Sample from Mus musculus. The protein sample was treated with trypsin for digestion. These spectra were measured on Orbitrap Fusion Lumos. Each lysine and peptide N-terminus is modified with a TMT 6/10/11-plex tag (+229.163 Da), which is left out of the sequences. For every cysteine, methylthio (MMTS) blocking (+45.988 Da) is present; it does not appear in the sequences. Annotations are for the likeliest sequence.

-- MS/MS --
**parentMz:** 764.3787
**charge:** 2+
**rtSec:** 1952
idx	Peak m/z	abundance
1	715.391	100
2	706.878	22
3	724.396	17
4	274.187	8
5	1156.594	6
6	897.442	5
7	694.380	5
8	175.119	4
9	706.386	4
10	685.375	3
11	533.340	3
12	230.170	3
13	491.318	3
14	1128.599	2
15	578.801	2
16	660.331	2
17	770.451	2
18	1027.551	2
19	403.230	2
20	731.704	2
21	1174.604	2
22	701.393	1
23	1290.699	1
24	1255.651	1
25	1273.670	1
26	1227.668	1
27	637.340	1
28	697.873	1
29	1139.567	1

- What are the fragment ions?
  175.119 (y1+ +R), 274.187 (y2+ +V), 403.230 (y3+ +E), 660.331 (y6+ +AGE), 533.340 (b2+ +FR), 897.442 (y9-H3PO4+), 770.451 (b5-H3PO4+), 1027.551 (b8-H3PO4+), 1156.594 (b9-H3PO4+), 578.801 (b9-H3PO4++), 715.391 (prec-H3PO4++), 230.170 (tag ion)

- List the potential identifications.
    FRPAS[Phospho]AGEEVR	very strong

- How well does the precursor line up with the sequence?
  The expected m/z is 764.3796, making the error -1.1 ppm.

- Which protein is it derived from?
  Torsin-1A-interacting protein 1 (Tor1aip1, Q921T2), residues 90 to 100.

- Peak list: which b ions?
  b2.